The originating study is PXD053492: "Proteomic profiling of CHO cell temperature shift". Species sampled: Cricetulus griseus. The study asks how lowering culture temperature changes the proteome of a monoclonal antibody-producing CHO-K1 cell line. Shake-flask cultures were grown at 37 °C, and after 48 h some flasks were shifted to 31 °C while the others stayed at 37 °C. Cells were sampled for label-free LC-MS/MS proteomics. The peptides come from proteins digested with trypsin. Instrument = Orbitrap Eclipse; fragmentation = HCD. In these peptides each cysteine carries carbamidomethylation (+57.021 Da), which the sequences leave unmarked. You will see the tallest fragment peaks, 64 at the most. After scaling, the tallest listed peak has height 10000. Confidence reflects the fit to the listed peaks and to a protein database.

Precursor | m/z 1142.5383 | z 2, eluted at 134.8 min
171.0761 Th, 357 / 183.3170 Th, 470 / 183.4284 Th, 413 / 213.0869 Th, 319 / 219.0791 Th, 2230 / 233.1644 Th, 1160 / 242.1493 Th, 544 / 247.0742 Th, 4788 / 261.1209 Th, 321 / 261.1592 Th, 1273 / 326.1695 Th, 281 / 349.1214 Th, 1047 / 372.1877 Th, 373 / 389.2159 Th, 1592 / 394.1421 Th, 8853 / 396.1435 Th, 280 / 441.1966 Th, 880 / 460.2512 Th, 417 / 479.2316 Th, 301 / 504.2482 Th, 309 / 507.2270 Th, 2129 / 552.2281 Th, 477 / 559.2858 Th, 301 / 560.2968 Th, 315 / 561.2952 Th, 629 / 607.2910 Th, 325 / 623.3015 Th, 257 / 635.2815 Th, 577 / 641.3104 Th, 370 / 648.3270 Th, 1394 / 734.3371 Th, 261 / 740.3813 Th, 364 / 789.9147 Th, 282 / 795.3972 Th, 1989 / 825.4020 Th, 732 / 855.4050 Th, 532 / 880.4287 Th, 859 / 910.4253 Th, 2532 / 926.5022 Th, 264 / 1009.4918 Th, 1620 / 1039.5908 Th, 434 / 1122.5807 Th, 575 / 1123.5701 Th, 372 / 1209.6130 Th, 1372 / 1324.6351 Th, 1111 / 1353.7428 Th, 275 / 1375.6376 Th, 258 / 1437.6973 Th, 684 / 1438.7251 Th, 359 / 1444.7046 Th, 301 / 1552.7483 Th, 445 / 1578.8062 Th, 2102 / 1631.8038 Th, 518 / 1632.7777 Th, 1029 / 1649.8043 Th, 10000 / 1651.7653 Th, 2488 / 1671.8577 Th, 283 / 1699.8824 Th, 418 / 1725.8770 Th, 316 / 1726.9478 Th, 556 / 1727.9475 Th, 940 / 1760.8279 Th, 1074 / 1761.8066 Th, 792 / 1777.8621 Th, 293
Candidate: DMFLQPDLDSLVDFSTANQK, probability 99%
Mods: none
Chemical formula: C100H154N24O35S
Precursor error: -4.8 ppm
Bonds covered: 15 of 19
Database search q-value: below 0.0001
Protein match: Myb-binding protein 1A isoform X3 (Mybbp1a, A0A9J7GDD4)
Protein positions: 411-430
Neutral mass: 2283.062 Da
Residues the ladder does not order: D1-M2, D7-L8, N18-K20
Peak identities:
171.0761 Th, 357 [unknown] / 183.3170 Th, 470 [unknown] / 183.4284 Th, 413 [unknown] / 213.0869 Th, 319 [int PD] / 219.0791 Th, 2230 [a2] / 233.1644 Th, 1160 [int FL-CO] / 242.1493 Th, 544 [int LQ] / 247.0742 Th, 4788 [b2] / 261.1209 Th, 321 [unknown] / 261.1592 Th, 1273 [int FL] / 326.1695 Th, 281 [int PDL] / 349.1214 Th, 1047 [unknown] / 372.1877 Th, 373 [y3-NH3] / 389.2159 Th, 1592 [y3] / 394.1421 Th, 8853 [b3] / 396.1435 Th, 280 [unknown] / 441.1966 Th, 880 [int PDLD] / 460.2512 Th, 417 [y4] / 479.2316 Th, 301 [a4] / 504.2482 Th, 309 [unknown] / 507.2270 Th, 2129 [b4] / 552.2281 Th, 477 [unknown] / 559.2858 Th, 301 [unknown] / 560.2968 Th, 315 [unknown] / 561.2952 Th, 629 [y5] / 607.2910 Th, 325 [a5] / 623.3015 Th, 257 [unknown] / 635.2815 Th, 577 [b5] / 641.3104 Th, 370 [int PDLDSL] / 648.3270 Th, 1394 [y6] / 734.3371 Th, 261 [unknown] / 740.3813 Th, 364 [unknown] / 789.9147 Th, 282 [unknown] / 795.3972 Th, 1989 [y7] / 825.4020 Th, 732 [y15^2] / 855.4050 Th, 532 [unknown] / 880.4287 Th, 859 [y16-H2O^2] / 910.4253 Th, 2532 [y8] / 926.5022 Th, 264 [unknown] / 1009.4918 Th, 1620 [y9] / 1039.5908 Th, 434 [unknown] / 1122.5807 Th, 575 [y10] / 1123.5701 Th, 372 [unknown] / 1209.6130 Th, 1372 [y11] / 1324.6351 Th, 1111 [y12] / 1353.7428 Th, 275 [unknown] / 1375.6376 Th, 258 [unknown] / 1437.6973 Th, 684 [unknown] / 1438.7251 Th, 359 [unknown] / 1444.7046 Th, 301 [unknown] / 1552.7483 Th, 445 [y14] / 1578.8062 Th, 2102 [unknown] / 1631.8038 Th, 518 [y15-H2O] / 1632.7777 Th, 1029 [y15-NH3] / 1649.8043 Th, 10000 [y15] / 1651.7653 Th, 2488 [unknown] / 1671.8577 Th, 283 [unknown] / 1699.8824 Th, 418 [unknown] / 1725.8770 Th, 316 [unknown] / 1726.9478 Th, 556 [unknown] / 1727.9475 Th, 940 [unknown] / 1760.8279 Th, 1074 [y16-NH3] / 1761.8066 Th, 792 [unknown] / 1777.8621 Th, 293 [y16]